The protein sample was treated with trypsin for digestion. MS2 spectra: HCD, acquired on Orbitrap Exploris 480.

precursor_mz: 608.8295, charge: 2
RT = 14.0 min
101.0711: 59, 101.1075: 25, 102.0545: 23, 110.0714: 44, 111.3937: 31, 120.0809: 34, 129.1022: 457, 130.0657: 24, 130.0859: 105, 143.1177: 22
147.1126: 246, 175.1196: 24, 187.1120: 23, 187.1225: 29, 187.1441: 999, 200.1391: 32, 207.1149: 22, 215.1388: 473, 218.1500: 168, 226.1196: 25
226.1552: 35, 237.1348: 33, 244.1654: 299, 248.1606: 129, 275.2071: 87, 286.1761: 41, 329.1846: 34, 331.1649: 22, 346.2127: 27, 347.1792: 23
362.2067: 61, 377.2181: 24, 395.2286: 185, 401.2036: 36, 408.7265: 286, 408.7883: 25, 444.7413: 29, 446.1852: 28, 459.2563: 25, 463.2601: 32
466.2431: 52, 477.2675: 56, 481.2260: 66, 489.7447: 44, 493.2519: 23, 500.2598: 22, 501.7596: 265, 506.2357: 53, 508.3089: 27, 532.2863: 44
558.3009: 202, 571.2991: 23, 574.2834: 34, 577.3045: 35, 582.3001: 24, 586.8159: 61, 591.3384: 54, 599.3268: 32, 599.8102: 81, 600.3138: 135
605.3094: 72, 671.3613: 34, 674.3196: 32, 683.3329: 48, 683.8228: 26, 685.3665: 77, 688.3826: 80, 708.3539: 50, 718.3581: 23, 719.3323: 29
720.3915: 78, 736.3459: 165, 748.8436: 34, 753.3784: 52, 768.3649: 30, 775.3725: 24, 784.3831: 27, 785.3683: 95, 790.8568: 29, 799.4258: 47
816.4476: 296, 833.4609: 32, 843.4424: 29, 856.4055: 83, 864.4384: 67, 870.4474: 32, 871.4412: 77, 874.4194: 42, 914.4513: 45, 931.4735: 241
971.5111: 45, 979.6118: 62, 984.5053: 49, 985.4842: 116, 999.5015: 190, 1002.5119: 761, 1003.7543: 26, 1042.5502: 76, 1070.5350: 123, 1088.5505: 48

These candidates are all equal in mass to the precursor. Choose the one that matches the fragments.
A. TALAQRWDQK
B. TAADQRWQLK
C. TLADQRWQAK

Select C (TLADQRWQAK).

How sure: 0.90
Ions assigned:
mz,ion
101.07,Q immonium
101.11,K immonium
129.10,y1-H2O
130.09,y1-NH3
147.11,y1
187.14,a2
200.14,y2-H2O
215.14,b2
218.15,y2
286.18,b3
329.18,y3-NH3
346.21,y3
401.20,b4
408.73,y6++
466.24,y7++
501.76,y8++
532.29,y4
558.30,y9++
600.31,precursor-NH3++
671.36,y5-NH3
685.37,b6
688.38,y5
799.43,y6-NH3
816.45,y6
843.44,a7
871.44,b7
914.45,y7-NH3
931.47,y7
971.51,a8
984.51,y8-H2O
985.48,y8-NH3
999.50,b8
1002.51,y8
1070.54,b9